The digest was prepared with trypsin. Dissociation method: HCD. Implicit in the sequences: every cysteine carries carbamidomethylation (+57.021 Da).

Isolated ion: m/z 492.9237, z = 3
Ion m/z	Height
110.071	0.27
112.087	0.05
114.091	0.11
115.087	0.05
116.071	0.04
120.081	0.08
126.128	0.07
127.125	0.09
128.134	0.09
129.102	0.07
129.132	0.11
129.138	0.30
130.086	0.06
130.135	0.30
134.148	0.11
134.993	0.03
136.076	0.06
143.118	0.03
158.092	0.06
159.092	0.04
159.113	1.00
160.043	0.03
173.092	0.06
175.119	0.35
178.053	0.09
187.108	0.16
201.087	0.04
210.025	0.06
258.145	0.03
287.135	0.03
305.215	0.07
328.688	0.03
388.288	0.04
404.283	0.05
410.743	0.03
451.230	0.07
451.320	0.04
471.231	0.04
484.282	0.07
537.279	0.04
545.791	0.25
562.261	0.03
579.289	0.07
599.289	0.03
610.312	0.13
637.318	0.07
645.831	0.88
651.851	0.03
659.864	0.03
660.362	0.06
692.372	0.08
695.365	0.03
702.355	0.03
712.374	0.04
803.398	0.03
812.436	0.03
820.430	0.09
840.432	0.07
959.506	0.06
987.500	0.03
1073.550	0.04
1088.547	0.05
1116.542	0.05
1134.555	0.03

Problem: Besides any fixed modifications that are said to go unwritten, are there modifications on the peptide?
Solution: No, nothing to report.

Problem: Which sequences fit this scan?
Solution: SVAENRQLQFER
Conf.: firm, 99%

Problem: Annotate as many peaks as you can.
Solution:
  175.12 y1+
  451.23 y3+
  579.29 y4+
  692.37 y5+
  820.43 y6+
  545.79 y8++
  610.31 y9++
  645.83 y10++
  695.37 y11++
  187.11 b2+
  258.15 b3+
  158.09 y1-NH3+
  287.14 y2-NH3+
  562.26 y4-NH3+
  803.40 y6-NH3+
  959.51 y7-NH3+
  1073.55 y8-NH3+
  537.28 y8-NH3++
  637.32 y10-NH3++
  159.11 a2+
  173.09 AE-CO internal
  201.09 AE internal
  471.23 AENR internal
  112.09 imm. R-NH3
  120.08 imm. F

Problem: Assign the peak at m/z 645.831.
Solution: What appears at m/z 645.831 is y10++, namely the last 10 residues (AENRQLQFER), charge 2+.

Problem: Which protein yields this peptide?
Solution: Methyltransferase hypoxia inducible domain containing 1 (Methig1, Q76I26, Mus musculus), residues 110 to 121 (other genes whose proteins hold it: 3).